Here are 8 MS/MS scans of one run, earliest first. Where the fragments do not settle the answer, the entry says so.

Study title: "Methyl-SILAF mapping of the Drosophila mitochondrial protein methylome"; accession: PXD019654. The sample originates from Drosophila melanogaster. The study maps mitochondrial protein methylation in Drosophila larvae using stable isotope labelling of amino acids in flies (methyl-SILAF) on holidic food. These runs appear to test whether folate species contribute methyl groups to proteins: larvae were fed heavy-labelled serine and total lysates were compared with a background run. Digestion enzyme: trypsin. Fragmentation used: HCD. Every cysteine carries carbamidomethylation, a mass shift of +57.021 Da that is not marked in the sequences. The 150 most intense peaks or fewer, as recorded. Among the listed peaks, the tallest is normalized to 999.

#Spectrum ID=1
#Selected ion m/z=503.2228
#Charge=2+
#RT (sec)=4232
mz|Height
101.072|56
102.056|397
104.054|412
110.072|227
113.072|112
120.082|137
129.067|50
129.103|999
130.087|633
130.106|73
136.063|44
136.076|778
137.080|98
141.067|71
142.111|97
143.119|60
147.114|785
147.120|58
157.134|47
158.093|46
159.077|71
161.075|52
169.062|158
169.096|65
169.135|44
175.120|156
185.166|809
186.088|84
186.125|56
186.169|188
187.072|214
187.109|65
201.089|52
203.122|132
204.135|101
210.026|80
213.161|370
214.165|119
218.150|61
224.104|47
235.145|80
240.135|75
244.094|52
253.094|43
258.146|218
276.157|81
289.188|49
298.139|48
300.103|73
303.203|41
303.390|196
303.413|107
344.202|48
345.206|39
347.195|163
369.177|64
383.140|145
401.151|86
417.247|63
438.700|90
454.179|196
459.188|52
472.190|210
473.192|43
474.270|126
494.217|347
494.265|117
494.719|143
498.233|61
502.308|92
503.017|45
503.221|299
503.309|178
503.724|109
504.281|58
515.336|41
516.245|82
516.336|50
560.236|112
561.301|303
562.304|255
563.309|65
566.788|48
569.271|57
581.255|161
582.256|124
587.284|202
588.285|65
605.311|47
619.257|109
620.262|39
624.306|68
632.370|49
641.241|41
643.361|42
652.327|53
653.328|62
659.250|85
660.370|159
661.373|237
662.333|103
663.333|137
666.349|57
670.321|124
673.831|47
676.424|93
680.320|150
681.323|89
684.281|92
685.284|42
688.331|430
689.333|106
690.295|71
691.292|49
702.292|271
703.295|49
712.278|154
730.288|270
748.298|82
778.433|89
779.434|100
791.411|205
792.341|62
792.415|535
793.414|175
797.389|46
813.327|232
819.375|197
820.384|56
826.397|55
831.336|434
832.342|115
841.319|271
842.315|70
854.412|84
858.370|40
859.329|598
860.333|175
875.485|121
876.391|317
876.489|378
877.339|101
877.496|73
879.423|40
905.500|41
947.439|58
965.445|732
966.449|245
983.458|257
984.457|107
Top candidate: no reliable match

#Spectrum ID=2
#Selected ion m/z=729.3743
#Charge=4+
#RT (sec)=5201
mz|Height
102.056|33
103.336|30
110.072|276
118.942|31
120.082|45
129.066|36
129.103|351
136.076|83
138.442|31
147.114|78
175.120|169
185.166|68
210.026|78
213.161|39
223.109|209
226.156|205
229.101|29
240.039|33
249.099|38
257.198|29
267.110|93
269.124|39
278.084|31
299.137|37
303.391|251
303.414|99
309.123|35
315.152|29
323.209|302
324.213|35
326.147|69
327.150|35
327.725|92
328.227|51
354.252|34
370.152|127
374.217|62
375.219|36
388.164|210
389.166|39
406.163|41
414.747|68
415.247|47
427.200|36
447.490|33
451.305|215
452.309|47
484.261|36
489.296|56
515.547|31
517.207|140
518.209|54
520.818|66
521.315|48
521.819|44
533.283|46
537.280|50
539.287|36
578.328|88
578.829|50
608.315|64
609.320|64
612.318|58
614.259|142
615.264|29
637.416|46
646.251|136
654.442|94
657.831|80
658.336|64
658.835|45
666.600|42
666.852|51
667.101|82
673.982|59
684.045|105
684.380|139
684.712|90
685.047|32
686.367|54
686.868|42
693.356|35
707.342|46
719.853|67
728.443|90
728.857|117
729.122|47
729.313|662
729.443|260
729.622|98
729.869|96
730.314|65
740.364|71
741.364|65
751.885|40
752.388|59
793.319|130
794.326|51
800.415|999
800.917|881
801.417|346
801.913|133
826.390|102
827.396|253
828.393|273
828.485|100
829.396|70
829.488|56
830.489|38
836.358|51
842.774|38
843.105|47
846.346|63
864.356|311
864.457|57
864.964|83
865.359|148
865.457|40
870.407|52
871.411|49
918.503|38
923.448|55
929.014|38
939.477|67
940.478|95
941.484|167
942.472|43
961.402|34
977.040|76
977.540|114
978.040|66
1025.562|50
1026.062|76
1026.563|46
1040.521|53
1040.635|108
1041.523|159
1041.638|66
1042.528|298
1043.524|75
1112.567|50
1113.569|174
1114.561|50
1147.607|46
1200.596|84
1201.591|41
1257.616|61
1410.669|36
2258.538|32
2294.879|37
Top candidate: SYHEEFAPPKKPMTDDVTGEPLIRR isolated at M+1 (confidence 0.99)
Ion assignments: 175.120 (y1) | 654.442 (y5) | 327.725 (y5²⁺) | 1040.635 (y9) | 520.818 (y9²⁺) | 578.328 (y10²⁺) | 686.367 (y12²⁺) | 751.885 (y13²⁺) | 800.415 (y14²⁺) | 864.457 (y15²⁺) | 977.040 (y17²⁺) | 1025.562 (y18²⁺) | 684.045 (y18³⁺) | 842.774 (y22³⁺) | 666.600 (y23⁴⁺) | 388.164 (b3) | 517.207 (b4) | 646.251 (b5) | 793.319 (b6) | 864.356 (b7) | 961.402 (b8) | 657.831 (b11²⁺) | 637.416 (y5-NH3) | 370.152 (b3-H2O) | 846.346 (b7-H2O) | 223.109 (a2) | 836.358 (a7) | 729.122 (prec⁴⁺) | 323.209 (int PPK) | 354.252 (int PKK) | 406.163 (int EEF) | 451.305 (int PPKK) | 102.056 (imm E) | 110.072 (imm H) | 120.082 (imm F) | 136.076 (imm Y) | 324.213 (int PPK+i) | 328.227 (y5²⁺+i) | 389.166 (b3+i) | 452.309 (int PPKK+i) | 518.209 (b4+i) | 521.315 (y9²⁺+i) | 521.819 (y9²⁺+2i) | 578.829 (y10²⁺+i) | 658.336 (b11²⁺+i) | 658.835 (b11²⁺+2i) | 666.852 (y23⁴⁺+i) | 667.101 (y23⁴⁺+2i) | 684.380 (y18³⁺+i) | 684.712 (y18³⁺+2i) | 685.047 (y18³⁺+3i) | 686.868 (y12²⁺+i) | 752.388 (y13²⁺+i) | 794.326 (b6+i) | 800.917 (y14²⁺+i) | 801.417 (y14²⁺+2i) | 801.913 (y14²⁺+3i) | 843.105 (y22³⁺+i) | 864.964 (y15²⁺+i) | 865.359 (b7+i) | 977.540 (y17²⁺+i) | 978.040 (y17²⁺+2i) | 1026.062 (y18²⁺+i) | 1026.563 (y18²⁺+2i) | 1041.638 (y9+i)

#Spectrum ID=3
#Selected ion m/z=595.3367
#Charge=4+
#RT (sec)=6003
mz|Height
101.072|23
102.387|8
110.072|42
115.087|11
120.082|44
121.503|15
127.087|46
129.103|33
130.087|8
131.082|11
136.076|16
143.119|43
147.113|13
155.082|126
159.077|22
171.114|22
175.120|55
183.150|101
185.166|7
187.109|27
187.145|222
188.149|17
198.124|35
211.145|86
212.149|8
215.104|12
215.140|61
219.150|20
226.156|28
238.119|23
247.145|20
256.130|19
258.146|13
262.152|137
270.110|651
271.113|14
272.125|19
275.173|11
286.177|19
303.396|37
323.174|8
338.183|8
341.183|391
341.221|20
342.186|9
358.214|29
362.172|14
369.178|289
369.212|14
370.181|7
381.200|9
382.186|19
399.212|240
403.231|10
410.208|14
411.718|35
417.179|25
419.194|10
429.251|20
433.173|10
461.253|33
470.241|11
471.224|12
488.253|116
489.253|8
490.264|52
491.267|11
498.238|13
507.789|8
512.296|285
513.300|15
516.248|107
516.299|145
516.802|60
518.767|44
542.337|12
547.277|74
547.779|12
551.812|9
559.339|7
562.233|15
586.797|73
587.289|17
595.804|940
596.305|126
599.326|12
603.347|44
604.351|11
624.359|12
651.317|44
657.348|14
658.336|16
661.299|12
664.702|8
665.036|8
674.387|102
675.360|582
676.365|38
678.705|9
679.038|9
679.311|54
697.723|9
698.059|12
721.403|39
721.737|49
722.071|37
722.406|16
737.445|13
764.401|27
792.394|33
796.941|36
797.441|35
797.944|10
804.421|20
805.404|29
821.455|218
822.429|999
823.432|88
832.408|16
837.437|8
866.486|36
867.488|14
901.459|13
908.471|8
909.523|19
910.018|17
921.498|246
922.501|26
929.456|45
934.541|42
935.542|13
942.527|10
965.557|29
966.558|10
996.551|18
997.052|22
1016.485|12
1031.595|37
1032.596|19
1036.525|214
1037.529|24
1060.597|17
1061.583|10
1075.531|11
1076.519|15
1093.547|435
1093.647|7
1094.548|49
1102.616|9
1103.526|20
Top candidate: TLAVSSPKPFVFHVELHRPSK isolated at M+2 (confidence 0.85)
Ion assignments: 147.113 (y1) | 624.359 (y5) | 737.445 (y6) | 866.486 (y7) | 965.557 (y8) | 1102.616 (y9) | 551.812 (y9²⁺) | 796.941 (y13²⁺) | 909.523 (y15²⁺) | 996.551 (y17²⁺) | 664.702 (y17³⁺) | 697.723 (y18³⁺) | 721.403 (y19³⁺) | 215.140 (b2) | 286.177 (b3) | 129.103 (y1-H2O) | 130.087 (y1-NH3) | 187.145 (a2) | 110.072 (imm H) | 120.082 (imm F) | 188.149 (a2+i) | 665.036 (y17³⁺+i) | 698.059 (y18³⁺+i) | 721.737 (y19³⁺+i) | 722.071 (y19³⁺+2i) | 722.406 (y19³⁺+3i) | 797.441 (y13²⁺+i) | 797.944 (y13²⁺+2i) | 867.488 (y7+i) | 910.018 (y15²⁺+i) | 966.558 (y8+i) | 997.052 (y17²⁺+i)

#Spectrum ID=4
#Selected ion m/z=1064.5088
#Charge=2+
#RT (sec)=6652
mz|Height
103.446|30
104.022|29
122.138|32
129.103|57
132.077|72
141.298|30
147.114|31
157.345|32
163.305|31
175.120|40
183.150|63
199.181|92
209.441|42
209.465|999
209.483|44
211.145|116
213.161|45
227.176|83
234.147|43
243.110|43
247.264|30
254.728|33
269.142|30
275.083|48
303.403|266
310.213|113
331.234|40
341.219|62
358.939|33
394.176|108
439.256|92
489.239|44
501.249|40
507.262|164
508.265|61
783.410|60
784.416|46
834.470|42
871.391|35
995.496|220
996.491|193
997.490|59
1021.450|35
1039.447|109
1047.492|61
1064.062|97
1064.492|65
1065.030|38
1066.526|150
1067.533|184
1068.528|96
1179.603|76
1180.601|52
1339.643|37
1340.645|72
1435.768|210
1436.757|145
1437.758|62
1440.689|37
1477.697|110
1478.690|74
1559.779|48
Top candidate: LINCGQ[+0.9840]TCIAPDYILCSK isolated at M+1 (confidence 0.55); or LINCGQTCIAPDYILCSK isolated at M+2 (confidence 0.35)
The 1 Da shift has two readings: isotope or deamidation.
Ion assignments (top candidate): 147.114 (y1) | 234.147 (y2) | 394.176 (y3) | 507.262 (y4) | 783.410 (y6) | 995.496 (y8) | 1066.526 (y9) | 1179.603 (y10) | 1339.643 (y11) | 1440.689 (y12) | 227.176 (b2) | 341.219 (b3) | 501.249 (b4) | 129.103 (y1-H2O) | 199.181 (a2) | 489.239 (int PDYI) | 508.265 (y4+i) | 784.416 (y6+i) | 996.491 (y8+i) | 997.490 (y8+2i) | 1067.533 (y9+i) | 1068.528 (y9+2i) | 1180.601 (y10+i) | 1340.645 (y11+i)

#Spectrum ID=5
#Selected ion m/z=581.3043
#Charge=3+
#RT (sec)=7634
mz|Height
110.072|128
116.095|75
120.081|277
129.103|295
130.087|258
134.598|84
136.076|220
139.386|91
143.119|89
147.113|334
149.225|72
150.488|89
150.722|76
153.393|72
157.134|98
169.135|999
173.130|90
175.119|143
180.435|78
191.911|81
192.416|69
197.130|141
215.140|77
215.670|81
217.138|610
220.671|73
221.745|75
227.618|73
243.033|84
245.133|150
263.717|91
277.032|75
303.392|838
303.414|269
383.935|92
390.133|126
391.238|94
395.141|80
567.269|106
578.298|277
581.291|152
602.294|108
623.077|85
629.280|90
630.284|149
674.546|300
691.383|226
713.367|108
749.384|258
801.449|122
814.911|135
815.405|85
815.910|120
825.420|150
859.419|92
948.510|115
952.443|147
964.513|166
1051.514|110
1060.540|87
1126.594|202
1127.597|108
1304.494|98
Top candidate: IMEEIGSLGVLGCTIK plus a sodium ion in place of a proton (+21.982 Da), site not determined (confidence 0.40)
Ion assignments: 147.113 (y1) | 578.298 (y5) | 691.383 (y6) | 749.384 (y14²⁺) | 814.911 (y15²⁺) | 245.133 (b2) | 952.443 (b9) | 1051.514 (b10) | 129.103 (y1-H2O) | 130.087 (y1-NH3) | 217.138 (a2) | 815.405 (y15²⁺+i) | 815.910 (y15²⁺+2i)

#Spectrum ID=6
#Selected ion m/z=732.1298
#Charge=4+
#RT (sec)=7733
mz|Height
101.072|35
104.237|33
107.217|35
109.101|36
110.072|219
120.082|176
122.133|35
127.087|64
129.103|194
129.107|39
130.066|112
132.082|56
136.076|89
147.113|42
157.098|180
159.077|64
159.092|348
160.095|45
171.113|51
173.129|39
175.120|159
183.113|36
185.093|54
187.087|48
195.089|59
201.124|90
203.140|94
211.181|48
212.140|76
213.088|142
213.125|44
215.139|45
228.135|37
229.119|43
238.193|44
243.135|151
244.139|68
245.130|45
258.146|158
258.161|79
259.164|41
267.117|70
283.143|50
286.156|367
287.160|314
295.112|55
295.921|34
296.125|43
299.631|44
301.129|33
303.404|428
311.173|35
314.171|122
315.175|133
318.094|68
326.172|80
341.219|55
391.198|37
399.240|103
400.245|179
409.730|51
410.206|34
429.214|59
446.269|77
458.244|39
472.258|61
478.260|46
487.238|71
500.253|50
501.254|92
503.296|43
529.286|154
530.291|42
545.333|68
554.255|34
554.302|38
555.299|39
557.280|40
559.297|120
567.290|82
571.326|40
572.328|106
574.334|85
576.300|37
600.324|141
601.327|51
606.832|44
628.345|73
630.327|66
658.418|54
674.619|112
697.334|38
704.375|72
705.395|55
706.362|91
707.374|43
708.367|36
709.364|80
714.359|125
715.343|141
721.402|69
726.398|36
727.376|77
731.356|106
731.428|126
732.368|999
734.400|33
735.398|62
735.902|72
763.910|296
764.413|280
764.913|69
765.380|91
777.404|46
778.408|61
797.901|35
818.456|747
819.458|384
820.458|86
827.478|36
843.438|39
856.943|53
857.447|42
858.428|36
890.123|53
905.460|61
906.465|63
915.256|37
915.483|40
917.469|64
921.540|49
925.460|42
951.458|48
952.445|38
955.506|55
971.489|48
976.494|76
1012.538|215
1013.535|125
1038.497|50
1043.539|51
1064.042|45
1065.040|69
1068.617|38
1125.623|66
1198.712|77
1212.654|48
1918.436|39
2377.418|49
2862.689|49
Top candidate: VGTPDLSKWNNWGGSLSIGHPFAATGVR isolated at M+1 (confidence 0.85); or VGTPDLSKWNN[+0.9840]WGGSLSIGHPFAATGVR (confidence 0.05); or VGTPDLSKWN[+0.9840]NWGGSLSIGHPFAATGVR (confidence 0.05)
The 1 Da shift has two readings: isotope or deamidation.
Ion assignments (top candidate): 175.120 (y1) | 503.296 (y5) | 574.334 (y6) | 721.402 (y7) | 818.456 (y8) | 409.730 (y8²⁺) | 478.260 (y9²⁺) | 1012.538 (y10) | 1125.623 (y11) | 1212.654 (y12) | 606.832 (y12²⁺) | 735.398 (y15²⁺) | 763.910 (y16²⁺) | 856.943 (y17²⁺) | 1064.042 (y20²⁺) | 157.098 (b2) | 258.146 (b3) | 917.469 (b27³⁺) | 704.375 (y7-NH3) | 726.398 (y15-H2O²⁺) | 905.460 (y18-NH3²⁺) | 976.494 (b19-H2O²⁺) | 129.103 (a2) | 727.376 (prec-H2O⁴⁺) | 301.129 (int WGG) | 326.172 (int PDL) | 391.198 (int FAAT) | 110.072 (imm H) | 120.082 (imm F) | 159.092 (imm W) | 160.095 (imm W+i) | 735.902 (y15²⁺+i) | 764.413 (y16²⁺+i) | 764.913 (y16²⁺+2i) | 819.458 (y8+i) | 820.458 (y8+2i) | 857.447 (y17²⁺+i) | 1013.535 (y10+i)

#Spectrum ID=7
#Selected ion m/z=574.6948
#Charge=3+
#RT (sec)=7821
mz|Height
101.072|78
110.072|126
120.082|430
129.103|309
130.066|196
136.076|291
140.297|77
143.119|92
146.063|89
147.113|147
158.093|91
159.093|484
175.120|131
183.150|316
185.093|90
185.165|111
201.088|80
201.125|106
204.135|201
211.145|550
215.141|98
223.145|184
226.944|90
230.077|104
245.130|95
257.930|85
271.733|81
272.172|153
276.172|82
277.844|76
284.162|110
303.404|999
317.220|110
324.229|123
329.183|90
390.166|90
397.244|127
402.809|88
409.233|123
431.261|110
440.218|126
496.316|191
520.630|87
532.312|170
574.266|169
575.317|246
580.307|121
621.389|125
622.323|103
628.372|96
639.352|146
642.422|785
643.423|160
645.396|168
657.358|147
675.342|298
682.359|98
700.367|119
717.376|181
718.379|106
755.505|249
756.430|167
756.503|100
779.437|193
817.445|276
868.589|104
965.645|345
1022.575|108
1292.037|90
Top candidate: QKEASLVPLIPSVLVK isolated at M+1 (confidence 0.90)
Ion assignments: 147.113 (y1) | 642.422 (y6) | 755.505 (y7) | 868.589 (y8) | 965.645 (y9) | 657.358 (b6) | 329.183 (b6²⁺) | 756.430 (b7) | 129.103 (y1-H2O) | 120.082 (b2-H2O²⁺) | 185.093 (b3-NH3²⁺) | 440.218 (b4-NH3) | 639.352 (b6-H2O) | 101.072 (a1) | 284.162 (int PSV) | 324.229 (int PLI) | 397.244 (int SLVP) | 496.316 (int PSVLV) | 643.423 (y6+i) | 756.503 (y7+i)

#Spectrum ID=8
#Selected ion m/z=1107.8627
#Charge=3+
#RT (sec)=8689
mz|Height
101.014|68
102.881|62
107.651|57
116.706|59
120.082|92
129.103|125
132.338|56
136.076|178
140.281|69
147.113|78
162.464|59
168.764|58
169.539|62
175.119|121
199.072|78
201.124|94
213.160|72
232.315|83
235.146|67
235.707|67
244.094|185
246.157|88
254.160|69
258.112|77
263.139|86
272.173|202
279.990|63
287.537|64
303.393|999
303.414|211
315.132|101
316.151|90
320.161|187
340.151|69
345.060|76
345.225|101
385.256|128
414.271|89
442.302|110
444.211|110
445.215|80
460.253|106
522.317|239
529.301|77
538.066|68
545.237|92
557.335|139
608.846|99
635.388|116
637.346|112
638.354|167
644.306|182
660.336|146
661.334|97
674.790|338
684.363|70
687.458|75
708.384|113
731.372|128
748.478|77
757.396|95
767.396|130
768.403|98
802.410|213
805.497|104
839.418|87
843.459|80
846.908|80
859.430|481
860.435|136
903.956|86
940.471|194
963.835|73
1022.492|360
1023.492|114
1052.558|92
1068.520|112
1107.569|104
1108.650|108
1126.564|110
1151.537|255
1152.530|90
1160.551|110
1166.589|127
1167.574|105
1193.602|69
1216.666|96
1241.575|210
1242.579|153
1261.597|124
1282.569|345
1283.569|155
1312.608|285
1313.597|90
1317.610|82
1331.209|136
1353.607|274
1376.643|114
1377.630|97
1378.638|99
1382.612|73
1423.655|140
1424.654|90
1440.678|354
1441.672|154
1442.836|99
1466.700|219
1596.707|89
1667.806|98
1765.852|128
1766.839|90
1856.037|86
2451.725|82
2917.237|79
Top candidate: KSLIDMYSEVLDELSGYDTGYTMADHLPR isolated at M+2 (confidence 0.99)
Ion assignments: 175.119 (y1) | 272.173 (y2) | 385.256 (y3) | 522.317 (y4) | 637.346 (y5) | 708.384 (y6) | 839.418 (y7) | 940.471 (y8) | 1160.551 (y10) | 1261.597 (y11) | 1376.643 (y12) | 1596.707 (y14) | 442.302 (b4) | 557.335 (b5) | 1166.589 (b10) | 254.160 (y2-H2O) | 2917.237 (b26-H2O) | 136.076 (imm Y) | 638.354 (y5+i)